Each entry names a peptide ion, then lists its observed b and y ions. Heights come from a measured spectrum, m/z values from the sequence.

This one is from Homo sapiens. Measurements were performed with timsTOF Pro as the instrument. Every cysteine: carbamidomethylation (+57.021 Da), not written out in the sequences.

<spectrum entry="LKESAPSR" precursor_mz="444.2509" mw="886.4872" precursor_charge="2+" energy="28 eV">
<mass>359.204 430.241 458.261 517.273 646.315 774.410</mass>
<relInt>36 29 25 60 100 20</relInt>
<assignment>"y3" "y4" "b4" "y5" "y6" "y7"</assignment>
</spectrum>

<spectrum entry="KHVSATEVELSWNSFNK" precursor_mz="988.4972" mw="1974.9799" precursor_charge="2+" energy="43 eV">
<mass>609.299 624.346 795.378 852.457 882.410 981.500 1094.584 1453.696</mass>
<relInt>87 89 73 100 58 58 67 58</relInt>
<assignment>"y5" "b6" "y6" "b8" "y7" "b9" "b10" "y12"</assignment>
</spectrum>

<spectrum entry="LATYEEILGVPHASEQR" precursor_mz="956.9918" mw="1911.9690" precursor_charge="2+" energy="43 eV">
<mass>303.178 449.239 519.252 578.282 590.289 707.325 727.348 820.409 824.401 923.469 933.493 980.491 990.514 1089.583 1093.575 1206.659 1394.731</mass>
<relInt>53 70 99 58 43 55 83 43 100 93 46 54 47 81 79 29 41</relInt>
<assignment>"y2" "b4" "y4" "b5" "y5" "b6" "y6" "b7" "y7" "y8" "b8" "y9" "b9" "b10" "y10" "y11" "b13"</assignment>
</spectrum>

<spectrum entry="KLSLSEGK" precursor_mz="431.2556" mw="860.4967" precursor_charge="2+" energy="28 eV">
<mass>333.177 420.209 442.302 529.334 533.293 620.325 658.377 715.398 733.409</mass>
<relInt>58 66 24 57 67 89 45 16 100</relInt>
<assignment>"y3" "y4" "b4" "b5" "y5" "y6" "b6" "b7" "y7"</assignment>
</spectrum>

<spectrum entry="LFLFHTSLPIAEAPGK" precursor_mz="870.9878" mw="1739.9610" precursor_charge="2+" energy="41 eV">
<mass>301.187 372.224 374.244 501.267 572.304 658.371 759.419 782.441 846.451 895.525 959.535 982.557 1083.604 1169.672 1220.663 1240.709 1369.751 1440.789</mass>
<relInt>48 38 100 5 44 52 18 61 52 67 34 34 22 29 46 29 37 31</relInt>
<assignment>"y3" "y4" "b3" "y5" "y6" "b5" "b6" "y8" "b7" "y9" "b8" "y10" "y11" "b10" "y12" "b11" "b12" "b13"</assignment>
</spectrum>

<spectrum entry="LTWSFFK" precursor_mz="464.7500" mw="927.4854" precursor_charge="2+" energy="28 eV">
<mass>294.181 441.250 528.282 714.361 815.409</mass>
<relInt>100 68 37 28 34</relInt>
<assignment>"y2" "y3" "y4" "y5" "y6"</assignment>
</spectrum>

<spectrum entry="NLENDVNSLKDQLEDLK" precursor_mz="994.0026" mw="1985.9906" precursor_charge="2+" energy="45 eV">
<mass>260.197 375.224 586.247 617.350 745.409 860.436 988.531</mass>
<relInt>100 47 50 45 10 39 96</relInt>
<assignment>"y2" "y3" "b5" "y5" "y6" "y7" "y8"</assignment>
</spectrum>

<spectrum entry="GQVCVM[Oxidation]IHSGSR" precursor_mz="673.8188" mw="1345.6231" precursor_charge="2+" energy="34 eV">
<mass>406.204 445.186 543.263 544.255 656.347 803.383 804.374 902.451 1062.482</mass>
<relInt>55 66 100 41 37 48 66 50 61</relInt>
<assignment>"y4" "b4" "y5" "b5" "y6" "y7" "b7" "y8" "y9"</assignment>
</spectrum>

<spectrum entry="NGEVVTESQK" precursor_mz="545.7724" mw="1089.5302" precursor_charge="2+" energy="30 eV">
<mass>362.203 491.246 592.294 600.299 691.362 790.430 919.473</mass>
<relInt>100 35 47 33 59 40 41</relInt>
<assignment>"y3" "y4" "y5" "b6" "y6" "y7" "y8"</assignment>
</spectrum>

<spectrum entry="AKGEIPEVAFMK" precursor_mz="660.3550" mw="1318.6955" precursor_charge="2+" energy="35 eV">
<mass>386.203 425.222 496.259 499.287 595.327 821.423 824.451 895.488 934.507 1063.549 1120.571</mass>
<relInt>44 71 64 60 100 44 36 35 51 54 26</relInt>
<assignment>"b4" "y3" "y4" "b5" "y5" "y7" "b8" "b9" "y8" "y9" "y10"</assignment>
</spectrum>

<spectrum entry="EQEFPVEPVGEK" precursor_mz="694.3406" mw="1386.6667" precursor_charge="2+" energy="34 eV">
<mass>529.298 658.341 730.341 854.462 859.383 1001.530 1130.573</mass>
<relInt>31 66 48 99 57 100 38</relInt>
<assignment>"y5" "y6" "b6" "y8" "b7" "y9" "y10"</assignment>
</spectrum>

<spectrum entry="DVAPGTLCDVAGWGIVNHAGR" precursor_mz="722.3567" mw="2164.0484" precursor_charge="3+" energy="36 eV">
<mass>215.103 286.140 303.178 440.236 533.781 554.279 569.299 618.833 653.348 654.346 676.347 756.362 766.432 814.376 823.453 863.428 891.939 931.946 940.465 1009.533 1066.554 1137.591 1156.530 1512.715</mass>
<relInt>62 43 50 33 58 28 67 52 45 24 55 52 52 14 56 47 44 42 100 34 31 48 38 46</relInt>
<assignment>"b2" "b3" "y3" "y4" "y10²⁺" "y5" "y11²⁺" "y12²⁺" "y6" "b7" "y13²⁺" "y14²⁺" "y7" "b8" "y8" "y16²⁺" "y17²⁺" "b18²⁺" "y18²⁺" "y9" "y10" "y11" "b12" "b15"</assignment>
</spectrum>

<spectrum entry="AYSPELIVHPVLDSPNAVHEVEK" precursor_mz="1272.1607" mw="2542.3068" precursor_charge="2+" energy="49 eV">
<mass>504.266 641.325 774.403 873.472 1022.527 1109.559 1533.791</mass>
<relInt>39 67 99 54 57 100 54</relInt>
<assignment>"y4" "y5" "b7" "b8" "y9" "y10" "y14"</assignment>
</spectrum>